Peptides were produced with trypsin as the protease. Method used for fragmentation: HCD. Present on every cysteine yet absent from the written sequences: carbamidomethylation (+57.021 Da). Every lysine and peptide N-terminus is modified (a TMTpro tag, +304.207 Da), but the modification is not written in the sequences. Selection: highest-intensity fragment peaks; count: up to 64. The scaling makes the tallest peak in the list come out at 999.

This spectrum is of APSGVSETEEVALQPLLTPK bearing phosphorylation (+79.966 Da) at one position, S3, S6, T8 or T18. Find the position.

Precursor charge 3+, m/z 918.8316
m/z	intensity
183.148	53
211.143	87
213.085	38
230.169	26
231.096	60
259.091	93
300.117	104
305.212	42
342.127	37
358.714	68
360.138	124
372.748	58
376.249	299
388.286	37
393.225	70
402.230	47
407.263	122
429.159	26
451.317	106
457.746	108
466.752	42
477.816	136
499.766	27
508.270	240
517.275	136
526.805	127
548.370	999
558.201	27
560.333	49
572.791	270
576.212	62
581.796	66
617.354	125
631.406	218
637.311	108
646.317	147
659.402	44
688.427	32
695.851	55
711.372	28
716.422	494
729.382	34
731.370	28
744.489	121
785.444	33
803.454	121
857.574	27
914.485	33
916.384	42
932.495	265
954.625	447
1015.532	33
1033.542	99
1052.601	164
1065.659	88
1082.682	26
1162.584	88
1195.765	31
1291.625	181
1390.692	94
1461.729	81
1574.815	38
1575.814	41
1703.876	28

Looking at y6(2+) at 526.805, y6 at 1052.601 and b10 at 1291.625, the match is with T18, not with T8. The ions b7 at 932.495, y6 at 1052.601 and b10 at 1291.625 fit T18 and not S6. Ion(s) b5 at 716.422, b7 at 932.495 and b10 at 1291.625: match for T18, no match for S3. The modification resides on T18; written in full, APSGVSETEEVALQPLLT(+79.97)PK.

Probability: 0.99
Peak labels: {"451.317": "y1 +K", "548.370": "y2 +P", "729.382": "y3 +T(+79.97)", "1052.601": "y6 +PLL", "526.805": "y6(2+)", "376.249": "b1 +A", "560.333": "b3 +PS", "617.354": "b4 +G", "716.422": "b5 +V", "803.454": "b6 +S", "932.495": "b7 +E", "1033.542": "b8 +T", "1162.584": "b9 +E", "1291.625": "b10 +E", "1390.692": "b11 +V", "1461.729": "b12 +A", "1574.815": "b13 +L", "631.406": "y3-98", "711.372": "y3-18", "744.489": "y4-98", "372.748": "y4-98(2+)", "857.574": "y5-98", "954.625": "y6-98", "477.816": "y6-98(2+)", "1082.682": "y7-98", "1195.765": "y8-98", "785.444": "b6-18", "914.485": "b7-18", "1015.532": "b8-18", "688.427": "a5", "183.148": "int PL-28", "211.143": "int PL", "213.085": "int ET-18", "231.096": "int ET", "259.091": "int EE", "342.127": "int ETE-18", "360.138": "int ETE", "305.212": "cleaved tag", "1575.814": "b13 M+1"}